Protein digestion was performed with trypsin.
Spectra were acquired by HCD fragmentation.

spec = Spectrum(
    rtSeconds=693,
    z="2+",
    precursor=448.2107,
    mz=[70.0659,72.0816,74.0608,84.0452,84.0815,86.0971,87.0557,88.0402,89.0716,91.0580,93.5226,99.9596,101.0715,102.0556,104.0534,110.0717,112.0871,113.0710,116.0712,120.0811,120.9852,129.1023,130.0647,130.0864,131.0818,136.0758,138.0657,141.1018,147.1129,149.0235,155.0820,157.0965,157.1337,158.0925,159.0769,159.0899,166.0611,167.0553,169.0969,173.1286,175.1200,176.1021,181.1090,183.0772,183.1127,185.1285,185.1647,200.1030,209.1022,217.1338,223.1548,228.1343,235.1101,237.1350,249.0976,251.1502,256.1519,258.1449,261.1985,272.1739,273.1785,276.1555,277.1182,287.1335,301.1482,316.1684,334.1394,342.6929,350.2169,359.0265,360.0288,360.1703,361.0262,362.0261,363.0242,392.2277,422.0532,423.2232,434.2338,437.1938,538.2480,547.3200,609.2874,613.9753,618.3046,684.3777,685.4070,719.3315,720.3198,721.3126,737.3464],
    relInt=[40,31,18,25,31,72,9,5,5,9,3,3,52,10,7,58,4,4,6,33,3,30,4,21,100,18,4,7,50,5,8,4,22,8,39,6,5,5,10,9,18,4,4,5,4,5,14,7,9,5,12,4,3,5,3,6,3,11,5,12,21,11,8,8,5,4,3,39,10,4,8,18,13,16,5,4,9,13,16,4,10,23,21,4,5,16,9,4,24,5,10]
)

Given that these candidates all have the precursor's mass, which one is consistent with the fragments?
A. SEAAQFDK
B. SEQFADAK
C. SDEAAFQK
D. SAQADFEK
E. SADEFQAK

Final answer: D, SAQADFEK. Matched b and y ions by option: 1 for A, 1 for B, 1 for C, 8 for D and 3 for E.

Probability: 0.99
Peak assignments: 84.0452 imm. E-H2O; 84.0815 imm. K-NH3; 88.0402 imm. D; 101.0715 imm. Q; 102.0556 imm. E; 120.0811 imm. F; 129.1023 y1-H2O; 130.0864 y1-NH3; 131.0818 a2; 147.1129 y1; 159.0769 b2; 258.1449 y2-H2O; 276.1555 y2; 287.1335 b3; 334.1394 int(ADF); 360.1703 y6-H2O++; 423.2232 y3; 538.2480 y4; 609.2874 y5; 719.3315 y6-H2O; 720.3198 y6-NH3; 737.3464 y6